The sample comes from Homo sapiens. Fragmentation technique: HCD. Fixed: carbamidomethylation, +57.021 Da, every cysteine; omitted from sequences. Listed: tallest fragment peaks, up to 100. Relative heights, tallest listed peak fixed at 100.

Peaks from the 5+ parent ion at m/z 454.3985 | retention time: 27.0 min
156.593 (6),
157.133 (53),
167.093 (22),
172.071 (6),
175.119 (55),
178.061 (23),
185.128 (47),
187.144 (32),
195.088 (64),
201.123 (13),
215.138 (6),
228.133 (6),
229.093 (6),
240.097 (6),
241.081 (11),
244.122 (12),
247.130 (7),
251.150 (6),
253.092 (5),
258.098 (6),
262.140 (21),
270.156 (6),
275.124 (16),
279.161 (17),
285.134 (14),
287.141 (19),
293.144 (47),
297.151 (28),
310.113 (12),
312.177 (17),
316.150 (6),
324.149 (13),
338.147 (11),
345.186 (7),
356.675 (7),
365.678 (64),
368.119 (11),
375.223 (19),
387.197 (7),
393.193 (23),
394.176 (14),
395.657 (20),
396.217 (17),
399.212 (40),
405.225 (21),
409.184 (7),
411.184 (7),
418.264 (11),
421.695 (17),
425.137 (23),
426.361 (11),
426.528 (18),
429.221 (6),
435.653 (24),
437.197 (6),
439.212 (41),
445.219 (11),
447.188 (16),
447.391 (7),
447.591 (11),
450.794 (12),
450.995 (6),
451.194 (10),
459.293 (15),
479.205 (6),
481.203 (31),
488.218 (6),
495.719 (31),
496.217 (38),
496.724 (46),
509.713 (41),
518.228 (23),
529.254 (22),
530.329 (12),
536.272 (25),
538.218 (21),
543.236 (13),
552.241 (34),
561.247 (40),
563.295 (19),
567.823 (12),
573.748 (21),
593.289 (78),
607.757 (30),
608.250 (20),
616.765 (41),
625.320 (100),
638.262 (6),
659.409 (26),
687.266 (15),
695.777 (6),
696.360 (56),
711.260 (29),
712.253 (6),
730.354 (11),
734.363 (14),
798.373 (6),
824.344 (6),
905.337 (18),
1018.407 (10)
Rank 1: GHDDLHDDLQEDFHGHSHR selected as M+1 (0.90)
Mods: none
Explained intensity: 48%
Cleavages seen: 17 of 18
Organism: Homo sapiens
Neutral mass: 2266.956 Da (M+1 peak)
Order not fixed by the main ion series: G1-H2
Explained peaks: 156.593 -> y2++, 167.093 -> a2, 175.119 -> y1, 195.088 -> b2, 244.122 -> y6+++, 251.150 -> internal LH, 253.092 -> internal HD, 285.134 -> internal FH, 293.144 -> y7+++, 297.151 -> y5++, 310.113 -> b3, 312.177 -> y2, 338.147 -> b6++, 356.675 -> y6-H2O++, 365.678 -> y6++, 368.119 -> internal HDD, 395.657 -> b7++, 399.212 -> y3, 425.137 -> b4, 439.212 -> y7++, 450.794 -> parent-NH3^5, 450.995 -> parent-NH3^5 iso1, 451.194 -> parent-NH3^5 iso2, 481.203 -> internal HDDL, 488.218 -> y8-NH3++, 496.724 -> y8++, 509.713 -> b9++, 536.272 -> y4, 538.218 -> b5, 552.241 -> y9-H2O++, 561.247 -> y9++, 573.748 -> b10++, 593.289 -> y5, 616.765 -> y10-NH3++, 638.262 -> b11++, 687.266 -> b12-NH3++, 695.777 -> b12++, 730.354 -> y6, 905.337 -> b8, 1018.407 -> b9